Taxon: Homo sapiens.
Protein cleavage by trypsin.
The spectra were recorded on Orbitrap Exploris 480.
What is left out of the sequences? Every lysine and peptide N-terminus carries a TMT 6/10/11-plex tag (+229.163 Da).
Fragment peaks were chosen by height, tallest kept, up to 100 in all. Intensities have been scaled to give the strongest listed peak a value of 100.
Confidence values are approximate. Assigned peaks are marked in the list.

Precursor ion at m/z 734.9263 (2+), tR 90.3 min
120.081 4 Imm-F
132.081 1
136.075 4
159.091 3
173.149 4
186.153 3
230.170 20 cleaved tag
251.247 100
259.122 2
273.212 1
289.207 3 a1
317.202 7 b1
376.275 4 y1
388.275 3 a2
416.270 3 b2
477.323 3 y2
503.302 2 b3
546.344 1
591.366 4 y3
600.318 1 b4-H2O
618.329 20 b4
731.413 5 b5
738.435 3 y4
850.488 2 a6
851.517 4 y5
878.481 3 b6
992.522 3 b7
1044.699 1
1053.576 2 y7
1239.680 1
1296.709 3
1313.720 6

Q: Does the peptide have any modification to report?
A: No, nothing to report.

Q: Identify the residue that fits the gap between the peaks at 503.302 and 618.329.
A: That is a gap of 115.027, so it matches aspartate (D) (residue mass 115.027).

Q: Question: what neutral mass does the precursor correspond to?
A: The m/z less the proton mass (1.00728), all multiplied by 2, is 1467.838 Da.

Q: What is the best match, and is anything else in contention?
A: SVSDLFNTK
Reliability: very strong, 99%

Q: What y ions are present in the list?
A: y1, y2, y3, y4, y5 and y7.

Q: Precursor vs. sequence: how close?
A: Theoretical m/z 734.9242; mass error +2.8 ppm.